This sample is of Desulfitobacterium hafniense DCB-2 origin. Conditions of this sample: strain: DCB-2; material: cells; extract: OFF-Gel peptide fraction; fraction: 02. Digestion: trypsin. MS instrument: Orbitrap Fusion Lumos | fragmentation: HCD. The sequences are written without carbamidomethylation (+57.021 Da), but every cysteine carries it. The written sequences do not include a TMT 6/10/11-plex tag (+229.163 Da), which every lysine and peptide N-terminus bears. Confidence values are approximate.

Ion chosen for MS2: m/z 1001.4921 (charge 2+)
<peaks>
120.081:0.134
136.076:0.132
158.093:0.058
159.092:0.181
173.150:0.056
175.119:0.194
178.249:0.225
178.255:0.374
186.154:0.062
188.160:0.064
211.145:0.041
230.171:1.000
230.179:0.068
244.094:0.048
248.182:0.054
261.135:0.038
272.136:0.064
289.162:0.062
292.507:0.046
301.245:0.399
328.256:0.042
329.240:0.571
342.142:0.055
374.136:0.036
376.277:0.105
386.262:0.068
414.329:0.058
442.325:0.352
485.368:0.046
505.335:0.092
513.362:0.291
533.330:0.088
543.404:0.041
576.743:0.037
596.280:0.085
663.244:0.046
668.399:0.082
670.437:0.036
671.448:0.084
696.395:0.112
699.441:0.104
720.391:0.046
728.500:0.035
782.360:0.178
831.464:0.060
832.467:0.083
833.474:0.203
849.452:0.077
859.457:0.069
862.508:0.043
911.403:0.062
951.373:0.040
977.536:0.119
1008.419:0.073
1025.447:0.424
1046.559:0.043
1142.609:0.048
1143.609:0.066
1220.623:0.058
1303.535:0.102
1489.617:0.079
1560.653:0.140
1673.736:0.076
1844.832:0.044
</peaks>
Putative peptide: VLAWYDNEWGYSNR, probability 0.99
Explained intensity: 64%
Neutral mass: 2000.970 Da
Residues whose order the peaks leave open: G10-S12
Fragment matches: imm. Y at 136.08, y1-NH3 at 158.09, imm. W at 159.09, y1 at 175.12, intact tag at 230.17, NE internal at 244.09, y2-NH3 at 272.14, y2 at 289.16, a1 at 301.25, b1 at 329.24, a2 at 414.33, b2 at 442.33, a3 at 485.37, b3 at 513.36, y5 at 596.28, a4 at 671.45, b4 at 699.44, y6 at 782.36, b5 at 862.51, y7 at 911.40, b6 at 977.54, y8-NH3 at 1008.42, y8 at 1025.45, b8 at 1220.62, y10 at 1303.54, y11 at 1489.62, y12 at 1560.65, y13 at 1673.74